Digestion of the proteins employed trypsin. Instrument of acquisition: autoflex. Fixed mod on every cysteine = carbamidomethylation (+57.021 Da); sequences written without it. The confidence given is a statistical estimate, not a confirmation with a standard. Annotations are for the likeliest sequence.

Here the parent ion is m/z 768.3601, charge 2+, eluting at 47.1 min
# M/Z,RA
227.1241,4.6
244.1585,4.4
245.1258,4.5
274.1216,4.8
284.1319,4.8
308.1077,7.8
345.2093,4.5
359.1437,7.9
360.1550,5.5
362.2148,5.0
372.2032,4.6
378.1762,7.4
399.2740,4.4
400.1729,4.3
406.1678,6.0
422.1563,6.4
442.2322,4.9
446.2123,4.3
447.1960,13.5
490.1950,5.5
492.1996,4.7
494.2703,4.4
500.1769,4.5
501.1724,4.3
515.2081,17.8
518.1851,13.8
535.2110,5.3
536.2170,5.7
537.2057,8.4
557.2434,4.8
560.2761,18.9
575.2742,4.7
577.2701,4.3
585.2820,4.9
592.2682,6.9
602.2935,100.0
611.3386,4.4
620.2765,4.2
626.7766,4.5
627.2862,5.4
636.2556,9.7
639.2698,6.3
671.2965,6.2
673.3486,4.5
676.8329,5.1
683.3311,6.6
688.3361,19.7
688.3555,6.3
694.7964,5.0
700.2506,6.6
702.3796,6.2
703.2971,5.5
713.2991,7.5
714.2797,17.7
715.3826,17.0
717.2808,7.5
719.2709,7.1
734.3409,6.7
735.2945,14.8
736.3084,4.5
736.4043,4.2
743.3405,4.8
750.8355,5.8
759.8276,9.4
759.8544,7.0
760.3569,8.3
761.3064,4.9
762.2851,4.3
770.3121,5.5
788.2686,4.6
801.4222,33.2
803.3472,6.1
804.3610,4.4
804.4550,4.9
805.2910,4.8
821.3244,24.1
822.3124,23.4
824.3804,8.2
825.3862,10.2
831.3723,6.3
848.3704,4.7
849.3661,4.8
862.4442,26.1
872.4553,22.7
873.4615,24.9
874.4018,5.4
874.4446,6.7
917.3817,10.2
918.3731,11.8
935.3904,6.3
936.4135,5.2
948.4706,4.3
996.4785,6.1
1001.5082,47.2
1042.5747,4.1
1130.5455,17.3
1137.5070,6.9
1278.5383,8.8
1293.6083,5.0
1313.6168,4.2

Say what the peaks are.
284.1319 -> y2 +QH, 447.1960 -> y3 +Y, 560.2761 -> y4 +L, 688.3361 -> y5 +Q, 801.4222 -> y6 +L, 872.4553 -> y7 +A, 1001.5082 -> y8 +E, 1130.5455 -> y9 +E, 1293.6083 -> y10 +Y, 406.1678 -> b4, 535.2110 -> b5 +E, 735.2945 -> b7 +EA, 848.3704 -> b8 +L, 518.1851 -> b5-NH3, 717.2808 -> b7-H2O, 378.1762 -> a4, 759.8544 -> precursor-NH3++, 422.1563 -> int(YEE), 760.3569 -> precursor-NH3++ isotope, 849.3661 -> b8 isotope, 873.4615 -> y7 isotope

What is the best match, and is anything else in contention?
AGNYEEALQLYQH
Match confidence: 0.99

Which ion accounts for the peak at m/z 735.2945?
The ion observed at m/z 735.2945 is b7. It represents the first 7 residues (AGNYEEA), charge 1+.